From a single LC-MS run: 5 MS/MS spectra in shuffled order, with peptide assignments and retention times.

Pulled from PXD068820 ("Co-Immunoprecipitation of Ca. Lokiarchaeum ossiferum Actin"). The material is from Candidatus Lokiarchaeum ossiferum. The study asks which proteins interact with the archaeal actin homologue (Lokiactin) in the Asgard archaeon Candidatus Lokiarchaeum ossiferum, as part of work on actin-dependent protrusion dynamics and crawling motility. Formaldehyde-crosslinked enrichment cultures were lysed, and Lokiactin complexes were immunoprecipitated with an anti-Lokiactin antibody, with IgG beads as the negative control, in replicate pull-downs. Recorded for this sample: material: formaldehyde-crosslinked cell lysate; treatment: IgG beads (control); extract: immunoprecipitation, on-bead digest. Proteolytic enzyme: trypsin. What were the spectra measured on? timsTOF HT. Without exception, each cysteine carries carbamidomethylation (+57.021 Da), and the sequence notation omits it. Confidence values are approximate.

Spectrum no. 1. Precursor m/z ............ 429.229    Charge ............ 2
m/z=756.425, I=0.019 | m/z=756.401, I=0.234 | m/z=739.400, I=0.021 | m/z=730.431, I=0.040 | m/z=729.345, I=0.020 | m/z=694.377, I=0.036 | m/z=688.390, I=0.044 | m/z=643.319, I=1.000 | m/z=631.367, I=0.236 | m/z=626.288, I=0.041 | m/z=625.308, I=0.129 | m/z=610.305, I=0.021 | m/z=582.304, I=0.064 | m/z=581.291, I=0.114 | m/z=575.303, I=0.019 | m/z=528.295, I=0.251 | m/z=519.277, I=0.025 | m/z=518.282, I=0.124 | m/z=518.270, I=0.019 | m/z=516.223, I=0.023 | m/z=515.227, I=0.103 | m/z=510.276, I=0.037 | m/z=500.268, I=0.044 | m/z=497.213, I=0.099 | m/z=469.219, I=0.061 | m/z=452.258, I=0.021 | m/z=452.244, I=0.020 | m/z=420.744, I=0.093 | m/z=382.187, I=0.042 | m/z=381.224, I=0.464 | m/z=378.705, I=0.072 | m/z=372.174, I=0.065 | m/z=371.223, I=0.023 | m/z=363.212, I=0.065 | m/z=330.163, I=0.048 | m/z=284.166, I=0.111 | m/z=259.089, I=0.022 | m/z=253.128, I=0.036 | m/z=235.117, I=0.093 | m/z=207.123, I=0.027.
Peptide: TLDFPHK [99%]
Peak annotations:
207.123	int. PH-CO
235.117	int. PH
330.163	b3
363.212	y3-H2O
378.705	y6^2
381.224	y3
382.187	int. FPH
497.213	int. DFPH
528.295	y4
625.308	y5-H2O
626.288	y5-NH3
643.319	y5
756.401	y6
Elution time: 26.5 minutes

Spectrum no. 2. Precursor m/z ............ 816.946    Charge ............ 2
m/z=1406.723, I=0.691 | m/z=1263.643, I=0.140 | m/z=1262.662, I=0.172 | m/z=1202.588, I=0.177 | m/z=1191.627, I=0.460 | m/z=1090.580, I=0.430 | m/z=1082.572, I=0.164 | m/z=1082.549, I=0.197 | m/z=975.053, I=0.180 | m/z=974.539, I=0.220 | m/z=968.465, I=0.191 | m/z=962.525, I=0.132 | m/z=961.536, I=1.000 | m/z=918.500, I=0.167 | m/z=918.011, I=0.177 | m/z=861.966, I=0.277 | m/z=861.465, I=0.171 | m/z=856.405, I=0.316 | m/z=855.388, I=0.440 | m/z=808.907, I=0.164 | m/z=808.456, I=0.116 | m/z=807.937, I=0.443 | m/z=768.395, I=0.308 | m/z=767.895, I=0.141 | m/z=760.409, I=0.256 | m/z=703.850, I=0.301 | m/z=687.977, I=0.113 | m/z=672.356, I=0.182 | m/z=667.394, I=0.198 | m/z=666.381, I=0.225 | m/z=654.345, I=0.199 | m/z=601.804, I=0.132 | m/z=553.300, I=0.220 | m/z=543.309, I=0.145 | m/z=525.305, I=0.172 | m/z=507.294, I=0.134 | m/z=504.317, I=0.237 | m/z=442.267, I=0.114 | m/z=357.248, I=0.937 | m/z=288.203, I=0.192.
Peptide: IIGSATEGGTELFPIK [99%]
Peak annotations:
357.248	y3
442.267	b5
504.317	y4
525.305	b6-H2O
543.309	b6
654.345	b7-H2O
672.356	b7
760.409	y15^2
768.395	b9-H2O
807.937	precursor-H2O^2
961.536	y9
1090.580	y10
1191.627	y11
1262.662	y12
1406.723	y14
Elution time: 49.6 minutes

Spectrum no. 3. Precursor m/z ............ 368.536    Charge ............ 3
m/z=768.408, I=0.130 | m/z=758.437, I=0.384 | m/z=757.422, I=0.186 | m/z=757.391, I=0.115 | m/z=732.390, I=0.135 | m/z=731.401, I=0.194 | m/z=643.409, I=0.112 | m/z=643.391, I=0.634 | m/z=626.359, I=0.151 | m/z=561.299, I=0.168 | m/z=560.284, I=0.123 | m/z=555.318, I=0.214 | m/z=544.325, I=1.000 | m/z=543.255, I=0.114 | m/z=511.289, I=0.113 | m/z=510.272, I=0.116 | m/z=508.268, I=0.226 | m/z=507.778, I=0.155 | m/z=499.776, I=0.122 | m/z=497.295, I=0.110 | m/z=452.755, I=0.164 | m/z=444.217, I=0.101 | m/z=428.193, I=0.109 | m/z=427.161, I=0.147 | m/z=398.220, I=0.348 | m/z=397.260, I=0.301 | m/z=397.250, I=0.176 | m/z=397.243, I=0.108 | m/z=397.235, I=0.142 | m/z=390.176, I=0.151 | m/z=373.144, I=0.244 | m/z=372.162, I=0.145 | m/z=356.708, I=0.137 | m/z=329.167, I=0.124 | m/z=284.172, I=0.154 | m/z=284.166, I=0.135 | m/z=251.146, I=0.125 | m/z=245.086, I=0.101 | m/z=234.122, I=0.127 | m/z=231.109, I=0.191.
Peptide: AQFNVFLHK [99%]
Peak annotations:
284.172	y2
329.167	b3-H2O
390.176	int. QFN
397.260	y3
398.220	int. FLH
452.755	y7^2
508.268	y8-NH3^2
543.255	b5-NH3
544.325	y4
560.284	b5
626.359	y5-NH3
643.391	y5
757.422	y6
Elution time: 38.2 minutes

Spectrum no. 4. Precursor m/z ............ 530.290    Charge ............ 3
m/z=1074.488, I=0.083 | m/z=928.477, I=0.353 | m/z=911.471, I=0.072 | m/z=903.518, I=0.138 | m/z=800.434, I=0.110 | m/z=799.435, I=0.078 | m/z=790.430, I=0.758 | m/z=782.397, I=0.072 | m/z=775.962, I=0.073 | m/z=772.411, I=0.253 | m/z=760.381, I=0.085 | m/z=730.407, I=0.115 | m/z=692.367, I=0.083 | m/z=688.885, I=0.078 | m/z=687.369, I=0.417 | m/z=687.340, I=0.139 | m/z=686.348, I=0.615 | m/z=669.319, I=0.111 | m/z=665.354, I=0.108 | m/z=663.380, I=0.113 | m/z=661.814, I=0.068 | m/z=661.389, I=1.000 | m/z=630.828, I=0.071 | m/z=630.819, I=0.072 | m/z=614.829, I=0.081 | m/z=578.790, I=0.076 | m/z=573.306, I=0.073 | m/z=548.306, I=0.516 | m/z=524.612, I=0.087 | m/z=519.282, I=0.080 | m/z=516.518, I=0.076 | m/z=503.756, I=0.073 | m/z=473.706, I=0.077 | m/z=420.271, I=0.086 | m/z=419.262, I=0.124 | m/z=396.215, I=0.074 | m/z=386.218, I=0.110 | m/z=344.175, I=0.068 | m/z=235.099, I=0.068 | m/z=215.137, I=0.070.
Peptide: SKIDQNLEIESGKK [99%]
Peak annotations:
419.262	y4
524.612	precursor-NH3^3
548.306	y5
573.306	y10^2
630.828	y11^2
661.389	y6
669.319	b6-NH3
686.348	b6
687.369	y12^2
772.411	y7-H2O
782.397	b7-NH3
790.430	y7
799.435	b7
903.518	y8
928.477	b8
Elution time: 23.9 minutes

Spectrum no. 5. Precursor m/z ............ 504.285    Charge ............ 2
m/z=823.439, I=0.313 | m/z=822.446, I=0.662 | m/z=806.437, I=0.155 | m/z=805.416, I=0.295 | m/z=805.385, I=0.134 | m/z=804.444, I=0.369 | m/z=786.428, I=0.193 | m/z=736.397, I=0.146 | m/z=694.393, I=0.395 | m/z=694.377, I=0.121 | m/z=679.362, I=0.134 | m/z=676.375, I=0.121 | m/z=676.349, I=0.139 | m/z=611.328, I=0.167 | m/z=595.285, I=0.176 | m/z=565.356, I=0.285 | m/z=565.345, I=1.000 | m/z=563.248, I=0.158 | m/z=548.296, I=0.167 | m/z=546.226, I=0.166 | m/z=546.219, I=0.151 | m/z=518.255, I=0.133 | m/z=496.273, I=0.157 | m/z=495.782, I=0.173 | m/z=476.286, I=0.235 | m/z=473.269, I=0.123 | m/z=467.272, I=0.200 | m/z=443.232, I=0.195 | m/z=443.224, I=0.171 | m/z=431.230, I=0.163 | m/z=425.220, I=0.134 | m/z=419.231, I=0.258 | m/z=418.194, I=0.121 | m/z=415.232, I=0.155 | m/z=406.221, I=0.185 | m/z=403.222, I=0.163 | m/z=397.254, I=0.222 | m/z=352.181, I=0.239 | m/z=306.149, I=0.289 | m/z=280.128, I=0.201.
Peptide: GKQEPAHIK [98%]
Peak annotations:
397.254	y3
415.232	a4
431.230	b8^2
443.224	b4
565.345	y5
676.375	y6-H2O
694.393	y6
805.416	y7-NH3
822.446	y7
Elution time: 10.2 minutes